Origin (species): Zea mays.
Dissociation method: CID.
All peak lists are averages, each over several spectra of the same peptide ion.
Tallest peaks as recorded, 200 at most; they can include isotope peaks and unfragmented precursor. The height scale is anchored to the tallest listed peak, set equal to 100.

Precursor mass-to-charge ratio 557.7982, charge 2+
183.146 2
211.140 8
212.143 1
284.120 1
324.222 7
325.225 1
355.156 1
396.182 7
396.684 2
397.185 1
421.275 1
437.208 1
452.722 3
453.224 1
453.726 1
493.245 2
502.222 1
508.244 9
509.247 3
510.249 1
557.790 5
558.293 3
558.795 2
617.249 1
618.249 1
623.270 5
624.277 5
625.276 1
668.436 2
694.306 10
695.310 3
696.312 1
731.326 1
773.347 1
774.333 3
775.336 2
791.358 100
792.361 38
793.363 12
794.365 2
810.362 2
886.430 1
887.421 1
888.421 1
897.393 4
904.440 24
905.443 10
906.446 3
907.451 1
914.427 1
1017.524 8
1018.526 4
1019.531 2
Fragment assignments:
y7 791.358
y7 iso1 792.361
y8 904.440
y7 iso2 793.363
y8 iso1 905.443
y6 694.306
y4 508.244
y9 1017.524
b2 211.140
b3 324.222
y7(2+) 396.182
precursor(2+) 557.790
y5 623.270
y9 iso1 1018.526
y7-NH3 774.333
y8(2+) 452.722
y8 iso2 906.446
y6 iso1 695.310
precursor(2+) iso1 558.293
y4 iso1 509.247
y7(2+) iso1 396.684
a2 183.146
y7 iso3 794.365
y9 iso2 1019.531
y7-NH3 iso1 775.336
precursor(2+) iso2 558.795
y7-H2O 773.347
b3 iso1 325.225
y8(2+) iso1 453.224
internal PADAFD 617.249
internal PADA 355.156
y8-NH3 887.421
internal PAD 284.120
y6 iso2 696.312
y7(2+) iso2 397.185
b2 iso1 212.143
y3 437.208
internal PADAF 502.222
y8-H2O 886.430
b4 421.275
internal PADAFD iso1 618.249
y8 iso3 907.451
y8(2+) iso2 453.726
y4 iso2 510.249
y8-NH3 iso1 888.421
Rank 1: PLLPADAFDR (99%)
Formula: C51H79N13O15 | Calculated mass: 1113.5819 Da | Residues whose order the peaks leave open: F8-R10